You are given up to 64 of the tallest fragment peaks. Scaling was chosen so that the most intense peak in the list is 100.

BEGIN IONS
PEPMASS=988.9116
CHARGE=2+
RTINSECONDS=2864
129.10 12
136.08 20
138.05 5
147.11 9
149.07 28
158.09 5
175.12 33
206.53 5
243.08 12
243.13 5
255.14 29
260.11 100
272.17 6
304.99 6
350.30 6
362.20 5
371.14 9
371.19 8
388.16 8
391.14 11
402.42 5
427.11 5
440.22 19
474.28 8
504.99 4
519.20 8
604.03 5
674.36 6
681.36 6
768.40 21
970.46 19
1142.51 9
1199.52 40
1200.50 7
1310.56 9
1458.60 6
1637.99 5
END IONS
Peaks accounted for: 255.14 -> y2, 440.22 -> y4, 681.36 -> y7, 768.40 -> y8, 970.46 -> y10, 1142.51 -> y12, 1199.52 -> y13, 1458.60 -> y15, 260.11 -> b2, 391.14 -> b3, 519.20 -> b4, 1310.56 -> y14-NH3, 243.08 -> b2-NH3, 388.16 -> int. QMQ
Peptide: MQMQMQGGDSDSGALGQHV
P(correct): 99%
Chemical formula: C77H125N25O30S3; Matched intensity: 59%; Bonds covered: 10 of 18; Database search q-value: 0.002; Taxon: Mus musculus; Measured neutral mass: 1975.809 Da; Specificity: one end was not made by the enzyme

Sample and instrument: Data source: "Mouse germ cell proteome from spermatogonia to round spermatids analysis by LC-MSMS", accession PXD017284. This one is from Mus musculus. Sample details: material: male germ cells; fraction: fraction 1. Digestion enzyme: trypsin. Acquisition: HCD on Q Exactive HF.